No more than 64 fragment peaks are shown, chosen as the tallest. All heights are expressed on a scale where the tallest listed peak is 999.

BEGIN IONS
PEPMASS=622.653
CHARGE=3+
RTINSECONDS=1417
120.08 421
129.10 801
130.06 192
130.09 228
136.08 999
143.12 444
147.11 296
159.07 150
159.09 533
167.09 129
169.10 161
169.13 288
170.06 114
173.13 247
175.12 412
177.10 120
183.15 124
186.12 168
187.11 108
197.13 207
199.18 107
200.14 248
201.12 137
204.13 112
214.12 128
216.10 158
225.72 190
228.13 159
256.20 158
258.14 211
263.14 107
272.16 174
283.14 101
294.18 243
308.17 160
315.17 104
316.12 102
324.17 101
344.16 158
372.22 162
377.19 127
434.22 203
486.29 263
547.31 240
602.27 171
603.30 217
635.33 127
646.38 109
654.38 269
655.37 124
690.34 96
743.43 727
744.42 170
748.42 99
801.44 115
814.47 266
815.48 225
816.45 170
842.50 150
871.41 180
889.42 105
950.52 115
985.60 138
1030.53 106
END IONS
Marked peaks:
y1	147.11
y4	434.22
y5	547.31
y6	646.38
y7	743.43
y7²⁺	372.22
y8	814.47
b2	308.17
b4	602.27
b7	889.42
y1-H2O	129.10
y1-NH3	130.09
y2-H2O	258.14
b7-H2O	871.41
a1	143.12
internal ISA	272.16
F immonium	120.08
Y immonium	136.08
Best candidate: (cam)-IHFM(ox)LSSYAPVISAEK
Probability correct: 40%
Next best: IH(cam)FM(ox)LSSYAPVISAEK - 35%; other - 25%
The doubt is over which residue is modified.
Observed mass: 1864.937 Da

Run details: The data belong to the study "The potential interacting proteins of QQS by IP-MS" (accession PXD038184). The specimen is from Arabidopsis thaliana. Digestion enzyme: trypsin. Data were collected with HCD fragmentation on LTQ.